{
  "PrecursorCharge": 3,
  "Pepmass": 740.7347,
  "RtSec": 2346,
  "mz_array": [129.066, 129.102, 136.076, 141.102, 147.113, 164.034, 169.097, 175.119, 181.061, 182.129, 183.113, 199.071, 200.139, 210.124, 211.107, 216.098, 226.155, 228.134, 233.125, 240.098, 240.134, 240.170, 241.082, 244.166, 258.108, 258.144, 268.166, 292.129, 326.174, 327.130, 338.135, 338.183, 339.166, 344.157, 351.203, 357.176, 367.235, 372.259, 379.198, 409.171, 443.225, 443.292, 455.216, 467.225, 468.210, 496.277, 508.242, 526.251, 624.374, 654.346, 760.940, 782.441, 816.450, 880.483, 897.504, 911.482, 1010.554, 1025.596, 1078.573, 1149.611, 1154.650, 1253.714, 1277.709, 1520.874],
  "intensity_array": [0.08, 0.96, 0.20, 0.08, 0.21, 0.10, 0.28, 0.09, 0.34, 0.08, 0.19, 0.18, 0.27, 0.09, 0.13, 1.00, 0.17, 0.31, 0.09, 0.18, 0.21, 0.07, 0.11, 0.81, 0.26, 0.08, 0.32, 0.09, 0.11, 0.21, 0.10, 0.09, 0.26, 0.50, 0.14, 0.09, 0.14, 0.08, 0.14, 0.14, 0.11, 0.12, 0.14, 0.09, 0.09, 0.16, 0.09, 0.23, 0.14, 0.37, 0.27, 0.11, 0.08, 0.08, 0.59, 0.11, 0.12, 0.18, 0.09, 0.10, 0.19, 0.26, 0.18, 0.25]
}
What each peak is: 216.098 -> b2, 129.102 -> y1-H2O, 244.166 -> y2, 897.504 -> y8, 344.157 -> b3, 654.346 -> int(PVEEAK), 268.166 -> int(PAV), 760.940 -> y14^2, 1253.714 -> y11, 339.166 -> int(VQE-H2O), 1520.874 -> y14, 526.251 -> int(PVEEA), 327.130 -> b3-NH3, 147.113 -> y1, 1154.650 -> y10, 1025.596 -> y9, 199.071 -> b2-NH3, 226.155 -> y2-H2O, 496.277 -> int(PAVVE), 624.374 -> int(PAVVEK), 455.216 -> int(PVEE), 367.235 -> int(PAVV), 443.292 -> y4, 782.441 -> y7-H2O, 443.225 -> b4, 357.176 -> int(VQE), 816.450 -> y15-H2O^2, 372.259 -> y3, 880.483 -> y8-NH3
Top candidate: SQQVQEPAVVEKPVEEAKPK (firm, 99%)
Formula: C97H162N26O33
Mass error: +1.1 ppm
Intensity explained: 63%
Cleavages seen: 12 of 19
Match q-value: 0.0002
Source protein: Lipoprotein, putative (TDE_2350, Q73K72)
Residues: 40-59
Precursor neutral mass: 2219.182 Da

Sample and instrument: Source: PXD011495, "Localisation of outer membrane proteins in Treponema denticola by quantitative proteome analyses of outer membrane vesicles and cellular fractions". Source organism: Treponema denticola ATCC 35405. Label-free proteomics of Treponema denticola outer membrane vesicles and cellular fractions to localise outer membrane proteins and lipoproteins. Whole cell samples are compared with other fractions across replicates. Recorded for this sample: strain: ATCC 35405. Protease: trypsin. Which instrument? Q Exactive.